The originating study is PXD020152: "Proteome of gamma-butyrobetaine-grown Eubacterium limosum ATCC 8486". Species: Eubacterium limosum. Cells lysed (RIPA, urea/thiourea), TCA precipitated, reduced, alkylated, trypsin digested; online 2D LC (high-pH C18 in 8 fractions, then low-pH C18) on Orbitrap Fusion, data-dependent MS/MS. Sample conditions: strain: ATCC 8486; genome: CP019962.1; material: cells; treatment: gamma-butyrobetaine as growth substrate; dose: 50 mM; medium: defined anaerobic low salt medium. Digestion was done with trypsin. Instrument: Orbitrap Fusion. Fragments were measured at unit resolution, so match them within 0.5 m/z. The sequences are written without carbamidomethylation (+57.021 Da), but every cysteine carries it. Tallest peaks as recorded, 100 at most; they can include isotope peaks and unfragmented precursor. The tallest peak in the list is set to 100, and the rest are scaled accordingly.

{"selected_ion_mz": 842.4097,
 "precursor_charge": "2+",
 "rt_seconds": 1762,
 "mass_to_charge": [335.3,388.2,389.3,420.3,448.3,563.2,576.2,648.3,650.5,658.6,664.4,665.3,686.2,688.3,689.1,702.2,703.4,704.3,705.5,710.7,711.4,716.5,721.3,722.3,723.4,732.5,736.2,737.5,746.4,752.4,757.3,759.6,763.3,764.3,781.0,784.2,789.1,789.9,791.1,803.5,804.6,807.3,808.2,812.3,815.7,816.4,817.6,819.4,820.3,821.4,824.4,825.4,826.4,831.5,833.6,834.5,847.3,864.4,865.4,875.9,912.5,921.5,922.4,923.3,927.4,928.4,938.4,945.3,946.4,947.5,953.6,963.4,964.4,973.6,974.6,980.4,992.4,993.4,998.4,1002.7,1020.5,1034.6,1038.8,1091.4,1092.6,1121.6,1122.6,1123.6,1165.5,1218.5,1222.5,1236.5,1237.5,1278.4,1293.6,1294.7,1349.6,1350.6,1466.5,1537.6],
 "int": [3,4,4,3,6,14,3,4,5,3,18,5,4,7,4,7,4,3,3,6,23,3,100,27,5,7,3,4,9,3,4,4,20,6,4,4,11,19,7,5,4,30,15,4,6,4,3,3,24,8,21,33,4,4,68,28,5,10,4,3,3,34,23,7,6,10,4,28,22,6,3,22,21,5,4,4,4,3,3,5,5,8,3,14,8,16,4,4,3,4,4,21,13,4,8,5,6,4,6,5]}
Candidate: GYNIDSLTVGTTEDAK - 99%
Chemical formula: C71H114N18O29; Calculated monoisotopic mass: 1682.7999 Da; Cleavages seen: 9 of 15; Protein: Acetolactate synthase small subunit (ilvN, A0AAC9QUD6); Precursor neutral mass: 1682.805 Da; Order not fixed by the main ion series: G1-N3, E13-K16
Matched peaks:
* 664.4 = y6
* 721.3 = y7
* 820.3 = y8
* 921.5 = y9
* 1034.6 = y10
* 1121.6 = y11
* 1236.5 = y12
* 1349.6 = y13
* 448.3 = b4
* 763.3 = b7
* 864.4 = b8
* 963.4 = b9
* 1020.5 = b10
* 1222.5 = b12
* 1218.5 = y12-H2O
* 746.4 = b7-NH3
* 847.3 = b8-NH3
* 945.3 = b9-H2O
* 420.3 = a4
* 992.4 = a10
* 563.2 = y5 or b5
* 833.6 = precursor-H2O 2+
* 665.3 = y6 isotope
* 722.3 = y7 isotope
* 764.3 = b7 isotope
* 821.4 = y8 isotope
* 865.4 = b8 isotope
* 922.4 = y9 isotope
* 1122.6 = y11 isotope
* 1237.5 = y12 isotope
* 1350.6 = y13 isotope